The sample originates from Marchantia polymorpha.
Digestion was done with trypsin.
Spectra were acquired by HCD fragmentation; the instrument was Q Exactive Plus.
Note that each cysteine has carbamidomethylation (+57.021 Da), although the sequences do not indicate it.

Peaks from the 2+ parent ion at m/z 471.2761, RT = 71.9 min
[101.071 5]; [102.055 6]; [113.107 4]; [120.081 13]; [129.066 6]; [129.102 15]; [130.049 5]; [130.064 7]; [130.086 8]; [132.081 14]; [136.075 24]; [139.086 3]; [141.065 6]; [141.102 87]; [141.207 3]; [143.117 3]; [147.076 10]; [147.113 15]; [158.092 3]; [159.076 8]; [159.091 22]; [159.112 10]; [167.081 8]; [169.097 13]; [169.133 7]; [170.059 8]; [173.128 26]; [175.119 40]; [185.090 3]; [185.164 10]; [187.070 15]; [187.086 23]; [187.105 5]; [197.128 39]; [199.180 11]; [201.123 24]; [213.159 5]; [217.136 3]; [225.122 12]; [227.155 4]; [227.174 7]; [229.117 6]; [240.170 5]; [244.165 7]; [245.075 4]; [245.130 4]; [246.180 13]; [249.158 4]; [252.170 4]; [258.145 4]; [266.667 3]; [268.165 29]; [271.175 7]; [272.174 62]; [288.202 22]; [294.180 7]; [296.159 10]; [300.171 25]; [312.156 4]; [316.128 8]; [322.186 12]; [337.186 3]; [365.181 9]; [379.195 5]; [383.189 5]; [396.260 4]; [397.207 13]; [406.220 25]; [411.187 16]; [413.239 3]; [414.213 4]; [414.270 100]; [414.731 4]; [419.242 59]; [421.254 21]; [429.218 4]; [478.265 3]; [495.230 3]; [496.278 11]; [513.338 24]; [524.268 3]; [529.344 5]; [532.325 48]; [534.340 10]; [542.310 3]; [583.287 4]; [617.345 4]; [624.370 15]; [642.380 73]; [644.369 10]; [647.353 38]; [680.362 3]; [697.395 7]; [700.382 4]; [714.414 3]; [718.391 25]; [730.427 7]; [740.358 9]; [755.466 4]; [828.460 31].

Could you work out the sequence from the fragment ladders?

The precursor appears at m/z 471.2761 with charge 2+; its neutral mass is 940.538 Da.

We read the y series from the C-terminus, starting from water plus a proton (19.018):
y1 147.113: +128.095 = K
y2 246.180: +99.067 = V
y4 414.270: +168.090 = a mass that would fit A + P
y5 513.338: +99.068 = V
y6 642.380: +129.042 = E
y7 828.460: +186.080 = W
The gap from the last y ion to the whole peptide (MH+) is 113.08, which corresponds to L/I

What the steps support is LWEV[168.090]VK; they leave the rest open. L stands for leucine or isoleucine, which have the same mass.

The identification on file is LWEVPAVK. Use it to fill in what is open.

- PA: calculated 168.090, observed 168.090
Calculated mass 940.538 Da; observed 940.538 Da.

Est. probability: 99%
Ion assignments: 414.270 (y4), 642.380 (y6), 272.174 (a2), 828.460 (y7), 268.165 (internal VPA), 300.171 (b2), 406.220 (y7-NH3²⁺), 513.338 (y5), 159.091 (W immonium), 129.102 (y1-H2O), 147.113 (y1), 624.370 (y6-H2O), 246.180 (y2), 397.207 (internal EVPA), 130.086 (y1-NH3), 102.055 (E immonium), 414.731 (y7²⁺), 396.260 (y4-H2O)